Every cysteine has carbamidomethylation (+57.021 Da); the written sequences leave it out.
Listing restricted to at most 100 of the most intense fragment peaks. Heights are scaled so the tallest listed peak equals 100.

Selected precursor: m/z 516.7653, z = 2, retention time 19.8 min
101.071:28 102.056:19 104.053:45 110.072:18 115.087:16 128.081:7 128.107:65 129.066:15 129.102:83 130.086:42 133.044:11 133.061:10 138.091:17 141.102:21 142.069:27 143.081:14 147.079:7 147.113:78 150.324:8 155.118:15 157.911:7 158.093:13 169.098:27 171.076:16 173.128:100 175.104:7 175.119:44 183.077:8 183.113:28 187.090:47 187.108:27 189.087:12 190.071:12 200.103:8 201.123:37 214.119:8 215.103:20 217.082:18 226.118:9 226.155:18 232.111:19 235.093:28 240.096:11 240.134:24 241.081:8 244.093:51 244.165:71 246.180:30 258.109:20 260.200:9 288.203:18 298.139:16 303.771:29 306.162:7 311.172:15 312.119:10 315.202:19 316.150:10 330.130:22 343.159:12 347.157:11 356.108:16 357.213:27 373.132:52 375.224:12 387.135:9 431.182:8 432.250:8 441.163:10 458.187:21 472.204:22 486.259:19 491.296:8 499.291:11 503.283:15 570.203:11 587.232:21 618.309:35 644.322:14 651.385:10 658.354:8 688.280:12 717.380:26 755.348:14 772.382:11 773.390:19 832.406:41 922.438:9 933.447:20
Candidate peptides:
1. VTDVDQEVK [0.99]
PTMs: none
Explained intensity: 41%
Source protein: Cullin-associated NEDD8-dissociated protein 1 (Cand1, Q9VKY2)
Residues whose order the peaks leave open: none
Peak annotations: {"101.071": "immonium Q", "102.056": "immonium E", "129.102": "y1-H2O", "130.086": "y1-NH3", "147.113": "y1", "173.128": "a2", "183.113": "b2-H2O", "201.123": "b2", "246.180": "y2", "298.139": "b3-H2O", "316.150": "b3", "330.130": "DVD internal", "343.159": "VDQ internal", "357.213": "y3-H2O", "373.132": "DQE internal", "375.224": "y3", "458.187": "DVDQ internal", "472.204": "VDQE internal", "486.259": "y4-NH3", "503.283": "y4", "618.309": "y5", "717.380": "y6", "832.406": "y7", "933.447": "y8"}

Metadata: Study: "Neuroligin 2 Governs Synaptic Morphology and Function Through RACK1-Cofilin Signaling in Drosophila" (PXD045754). This one is from Drosophila melanogaster. Proteolytic enzyme: trypsin. Note that the data were acquired on Q Exactive with HCD fragmentation.